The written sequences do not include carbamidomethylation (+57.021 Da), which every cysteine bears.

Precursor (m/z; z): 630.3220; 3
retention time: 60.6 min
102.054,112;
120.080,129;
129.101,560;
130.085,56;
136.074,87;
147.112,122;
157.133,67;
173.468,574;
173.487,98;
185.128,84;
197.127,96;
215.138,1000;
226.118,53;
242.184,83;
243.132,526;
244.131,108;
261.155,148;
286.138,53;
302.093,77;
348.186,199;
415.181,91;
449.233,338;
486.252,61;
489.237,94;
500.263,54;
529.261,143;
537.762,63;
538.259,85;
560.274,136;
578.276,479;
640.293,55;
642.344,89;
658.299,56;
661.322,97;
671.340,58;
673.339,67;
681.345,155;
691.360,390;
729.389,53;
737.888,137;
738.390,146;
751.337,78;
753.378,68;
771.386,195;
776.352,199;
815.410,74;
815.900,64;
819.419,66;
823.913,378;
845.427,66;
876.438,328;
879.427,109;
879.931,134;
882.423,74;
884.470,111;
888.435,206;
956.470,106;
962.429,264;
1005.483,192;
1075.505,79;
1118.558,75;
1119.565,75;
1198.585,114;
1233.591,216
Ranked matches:
1. LEGDIKDLEGQIETSNK [0.99]
Modified residues: none; Molecular formula: C79H133N21O32; Calculated monoisotopic mass: 1887.9426 Da; Precursor mass error: +0.9 ppm; Bond coverage: 15 of 16; From protein: Myosin-11-like isoform X1 (ROHU_015601, A0A498NNZ3); Residues: 1498-1514; Measured neutral mass: 1887.944 Da; Order taken from the database: G3-D4
Ions assigned:
102.054,112 immonium E;
120.080,129 ?;
129.101,560 y1-H2O;
130.085,56 y1-NH3;
136.074,87 ?;
147.112,122 y1;
157.133,67 ?;
173.468,574 ?;
173.487,98 ?;
185.128,84 ?;
197.127,96 ?;
215.138,1000 a2;
226.118,53 ?;
242.184,83 internal-IK;
243.132,526 b2;
244.131,108 y2-NH3;
261.155,148 y2;
286.138,53 internal-GDI;
302.093,77 ?;
348.186,199 y3;
415.181,91 b4;
449.233,338 y4;
486.252,61 internal-KDLE;
489.237,94 ?;
500.263,54 ?;
529.261,143 ?;
537.762,63 ?;
538.259,85 ?;
560.274,136 ?;
578.276,479 y5;
640.293,55 ?;
642.344,89 ?;
658.299,56 ?;
661.322,97 ?;
671.340,58 ?;
673.339,67 ?;
681.345,155 y12++;
691.360,390 y6;
729.389,53 ?;
737.888,137 y13++;
738.390,146 y13++ M+1;
751.337,78 ?;
753.378,68 b7-H2O;
771.386,195 b7;
776.352,199 ?;
815.410,74 ?;
815.900,64 ?;
819.419,66 y7;
823.913,378 y15++;
845.427,66 ?;
876.438,328 y8;
879.427,109 y16-H2O++;
879.931,134 y16-H2O++ M+1;
882.423,74 ?;
884.470,111 b8;
888.435,206 y16++;
956.470,106 ?;
962.429,264 ?;
1005.483,192 y9;
1075.505,79 ?;
1118.558,75 y10;
1119.565,75 y10 M+1;
1198.585,114 b11;
1233.591,216 y11

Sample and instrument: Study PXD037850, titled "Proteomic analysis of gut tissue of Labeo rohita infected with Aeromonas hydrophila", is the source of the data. Organism: Labeo rohita. Proteins were subjected to digestion with trypsin. The spectra come from Orbitrap Fusion, and fragmentation was by HCD.